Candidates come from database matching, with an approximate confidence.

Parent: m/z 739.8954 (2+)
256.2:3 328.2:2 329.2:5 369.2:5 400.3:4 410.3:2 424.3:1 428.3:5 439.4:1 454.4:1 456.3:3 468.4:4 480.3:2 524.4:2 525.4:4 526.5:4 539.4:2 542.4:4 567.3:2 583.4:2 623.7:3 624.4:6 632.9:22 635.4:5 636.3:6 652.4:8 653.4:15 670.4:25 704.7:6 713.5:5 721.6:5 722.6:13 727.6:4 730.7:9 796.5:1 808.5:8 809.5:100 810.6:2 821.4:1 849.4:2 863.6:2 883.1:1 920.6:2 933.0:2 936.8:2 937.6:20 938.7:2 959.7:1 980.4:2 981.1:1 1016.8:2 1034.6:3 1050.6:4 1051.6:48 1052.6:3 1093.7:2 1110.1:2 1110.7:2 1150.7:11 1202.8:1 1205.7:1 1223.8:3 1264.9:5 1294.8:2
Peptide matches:
#1 TLNVNQPEDVLAR[+10.0083]	99%
Elemental formula: C56[13C]6H105N15[15N]4O22
Monoisotopic mass: 1477.7764 Da
Precursor mass error: -0.1 ppm
Matched intensity: 72%
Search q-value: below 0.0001
Source protein: Dihydroxy-acid dehydratase (ilvD, A6QIQ0)
Measured neutral mass: 1477.776 Da
Fragment ions:
  256.2 y2+
  329.2 b3+
  369.2 y3+
  400.3 a4+
  428.3 b4+
  468.4 y4+
  525.4 b5-NH3+
  542.4 b5+
  583.4 y5+
  632.9 y11++
  652.4 b6-H2O+
  653.4 b6-NH3+
  670.4 b6+
  809.5 y7+
  810.6 y7+ M+1
  937.6 y8+
  938.7 y8+ M+1
  1034.6 y9-NH3+
  1051.6 y9+
  1052.6 y9+ M+1
  1093.7 b10-NH3+
  1150.7 y10+
  1223.8 b11+
  1264.9 y11+
  1294.8 b12+

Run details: Sample: Staphylococcus aureus subsp. aureus str. Newman. Proteins were proteolysed with trypsin. Fragments were measured at unit resolution, so match them within 0.5 m/z.